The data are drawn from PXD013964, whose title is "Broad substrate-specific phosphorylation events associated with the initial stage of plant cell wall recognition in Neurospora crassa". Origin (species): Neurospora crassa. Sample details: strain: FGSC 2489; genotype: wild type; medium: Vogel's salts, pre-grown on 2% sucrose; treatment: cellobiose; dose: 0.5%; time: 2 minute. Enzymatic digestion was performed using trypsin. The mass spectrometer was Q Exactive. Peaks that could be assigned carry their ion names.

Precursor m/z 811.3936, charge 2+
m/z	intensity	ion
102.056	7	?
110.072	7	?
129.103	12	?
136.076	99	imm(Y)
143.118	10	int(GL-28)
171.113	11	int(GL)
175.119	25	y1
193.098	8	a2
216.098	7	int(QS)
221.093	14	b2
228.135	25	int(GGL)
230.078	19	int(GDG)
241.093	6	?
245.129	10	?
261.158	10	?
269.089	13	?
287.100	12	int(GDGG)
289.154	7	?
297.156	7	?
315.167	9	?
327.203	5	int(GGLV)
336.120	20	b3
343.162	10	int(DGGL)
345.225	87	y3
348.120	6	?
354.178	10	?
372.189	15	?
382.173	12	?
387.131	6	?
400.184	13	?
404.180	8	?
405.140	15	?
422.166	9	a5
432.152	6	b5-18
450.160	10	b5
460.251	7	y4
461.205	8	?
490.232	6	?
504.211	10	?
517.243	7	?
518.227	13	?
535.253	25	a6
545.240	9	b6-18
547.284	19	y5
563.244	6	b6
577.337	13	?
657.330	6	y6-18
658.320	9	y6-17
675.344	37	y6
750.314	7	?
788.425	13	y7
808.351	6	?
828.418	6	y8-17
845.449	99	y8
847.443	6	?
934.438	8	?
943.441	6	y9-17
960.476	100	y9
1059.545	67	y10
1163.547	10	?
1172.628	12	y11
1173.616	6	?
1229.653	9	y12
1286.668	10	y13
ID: YGDGGLVDGIQSDGLR [0.99]
Calculated mass: 1620.7744 Da
Precursor error: -1.1 ppm
Intensity explained: 75%
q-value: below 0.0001
Species: Neurospora crassa
Residues whose order the peaks leave open: Y1-G2, G14-L15